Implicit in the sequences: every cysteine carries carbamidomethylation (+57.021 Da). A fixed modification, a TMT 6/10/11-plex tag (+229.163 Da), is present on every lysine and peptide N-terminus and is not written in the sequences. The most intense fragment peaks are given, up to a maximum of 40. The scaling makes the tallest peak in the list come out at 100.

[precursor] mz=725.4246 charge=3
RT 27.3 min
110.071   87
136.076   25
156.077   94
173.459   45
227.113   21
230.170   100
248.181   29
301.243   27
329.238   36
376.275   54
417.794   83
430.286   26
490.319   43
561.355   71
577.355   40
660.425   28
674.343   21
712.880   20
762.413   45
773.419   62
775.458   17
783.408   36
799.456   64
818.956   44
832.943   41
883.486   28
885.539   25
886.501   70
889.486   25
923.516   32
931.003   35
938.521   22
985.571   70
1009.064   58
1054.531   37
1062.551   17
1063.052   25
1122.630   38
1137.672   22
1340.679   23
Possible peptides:
- VTFPTYVMGDTKK (99%)
Calculated mass: 2173.2425 Da
Share of listed intensity explained: 34%
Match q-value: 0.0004
Species: Homo sapiens
Neutral mass: 2173.252 Da
Residues whose order the peaks leave open: P4-T5, M8-D10, T11-K12
Marked peaks: 376.28 (y1), 417.79 (y3(2+)), 1137.67 (y6), 799.46 (y10(2+)), 923.52 (y12(2+)), 329.24 (b1), 430.29 (b2), 577.36 (b3), 775.46 (b5), 938.52 (b6), 1340.68 (b10), 301.24 (a1), 136.08 (immonium Y), 230.17 (intact tag)

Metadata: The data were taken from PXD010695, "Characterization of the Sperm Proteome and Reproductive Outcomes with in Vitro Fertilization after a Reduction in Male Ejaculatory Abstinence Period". Sample source (organism): Homo sapiens. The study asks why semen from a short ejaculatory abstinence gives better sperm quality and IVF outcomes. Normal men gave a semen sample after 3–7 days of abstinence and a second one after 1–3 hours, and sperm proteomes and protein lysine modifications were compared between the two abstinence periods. Conditions of this sample: material: sperm from semen; clinical group: normal. Proteolysis: trypsin. How were the spectra acquired? On Orbitrap Fusion, using HCD.